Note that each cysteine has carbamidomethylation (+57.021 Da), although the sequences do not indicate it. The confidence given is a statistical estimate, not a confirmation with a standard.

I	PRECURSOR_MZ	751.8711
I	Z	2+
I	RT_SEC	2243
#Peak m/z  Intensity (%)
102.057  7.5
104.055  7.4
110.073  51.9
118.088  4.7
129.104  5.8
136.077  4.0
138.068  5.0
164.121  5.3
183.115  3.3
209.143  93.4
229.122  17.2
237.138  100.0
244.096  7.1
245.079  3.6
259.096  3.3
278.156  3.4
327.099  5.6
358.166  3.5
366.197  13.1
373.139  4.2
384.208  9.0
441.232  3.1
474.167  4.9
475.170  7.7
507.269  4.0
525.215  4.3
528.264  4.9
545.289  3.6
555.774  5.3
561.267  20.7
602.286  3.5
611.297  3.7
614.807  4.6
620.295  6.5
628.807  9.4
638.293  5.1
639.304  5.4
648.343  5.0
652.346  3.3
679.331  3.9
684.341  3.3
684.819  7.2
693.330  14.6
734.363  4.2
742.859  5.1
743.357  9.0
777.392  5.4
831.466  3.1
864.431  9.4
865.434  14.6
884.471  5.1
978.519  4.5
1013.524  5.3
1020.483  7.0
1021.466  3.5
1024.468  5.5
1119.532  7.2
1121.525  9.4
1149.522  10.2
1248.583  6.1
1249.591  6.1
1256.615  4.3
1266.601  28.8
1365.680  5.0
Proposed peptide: HVFGSKLDENEEV
ID confidence: near certain
Chemical formula: C65H99N17O24 | Mass error: +15.1 ppm | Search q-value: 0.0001 | Species: Carnobacterium divergens | Order not shown by the fragments: K6-D8, N10-E11
Peaks accounted for: 118.088 = y1 | 1119.532 = y10 | 1266.601 = y11 | 1365.680 = y12 | 237.138 = b2 | 384.208 = b3 | 441.232 = b4 | 528.264 = b5 | 884.471 = b8 | 1013.524 = b9 | 507.269 = b9^2 | 1256.615 = b11 | 628.807 = b11^2 | 693.330 = b12^2 | 229.122 = y2-H2O | 358.166 = y3-H2O | 1248.583 = y11-H2O | 366.197 = b3-H2O | 555.774 = b10-NH3^2 | 620.295 = b11-NH3^2 | 684.819 = b12-NH3^2 | 209.143 = a2 | 742.859 = precursor-H2O^2 | 743.357 = precursor-NH3^2 | 244.096 = int EN | 245.079 = int DE | 259.096 = int EE | 373.139 = int ENE | 102.057 = imm. E | 110.073 = imm. H | 1249.591 = y11-H2O+i

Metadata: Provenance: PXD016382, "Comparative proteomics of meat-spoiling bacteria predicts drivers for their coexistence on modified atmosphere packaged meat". Sample conditions: material: bacterial cells; medium: meat simulation medium; time: exponential growth phase. The digestion used trypsin. Tandem mass spectra were obtained on Q Exactive HF-X by means of HCD fragmentation.